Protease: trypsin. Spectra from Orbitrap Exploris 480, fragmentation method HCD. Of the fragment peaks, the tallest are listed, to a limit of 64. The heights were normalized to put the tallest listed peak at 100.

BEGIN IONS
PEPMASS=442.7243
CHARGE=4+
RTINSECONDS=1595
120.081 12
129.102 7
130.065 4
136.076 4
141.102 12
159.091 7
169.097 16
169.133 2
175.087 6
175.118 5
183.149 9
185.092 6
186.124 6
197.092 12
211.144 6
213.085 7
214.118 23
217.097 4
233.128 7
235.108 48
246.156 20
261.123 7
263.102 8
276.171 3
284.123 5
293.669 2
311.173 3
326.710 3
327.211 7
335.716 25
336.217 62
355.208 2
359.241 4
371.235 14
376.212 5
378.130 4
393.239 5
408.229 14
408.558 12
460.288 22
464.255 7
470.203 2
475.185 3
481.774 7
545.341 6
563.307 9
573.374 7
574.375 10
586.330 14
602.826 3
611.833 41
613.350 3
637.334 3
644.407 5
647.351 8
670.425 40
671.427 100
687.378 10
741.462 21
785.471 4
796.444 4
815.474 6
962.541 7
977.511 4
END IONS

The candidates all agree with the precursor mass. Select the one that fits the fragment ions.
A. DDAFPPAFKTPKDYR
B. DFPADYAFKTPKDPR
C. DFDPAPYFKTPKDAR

Answer: C
Series b and y, matched ions: 4 for A, 4 for B and 15 for C.

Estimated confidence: 0.99
Marked peaks: 175.12 y1 | 246.16 y2 | 586.33 y5 | 293.67 y5^2 | 687.38 y6 | 815.47 y7 | 962.54 y8 | 481.77 y8^2 | 563.31 y9^2 | 611.83 y10^2 | 647.35 y11^2 | 464.26 y12^3 | 263.10 b2 | 378.13 b3 | 475.19 b4 | 602.83 y10-H2O^2 | 235.11 a2 | 284.12 internal-DPA | 637.33 internal-PYFKT | 120.08 imm F | 136.08 imm Y
Another precursor seems to contribute: VNPLTALR (2+), giving 214.12 b2 | 311.17 b3 | 359.24 y3 | 460.29 y4 | 573.37 y5 | 670.43 y6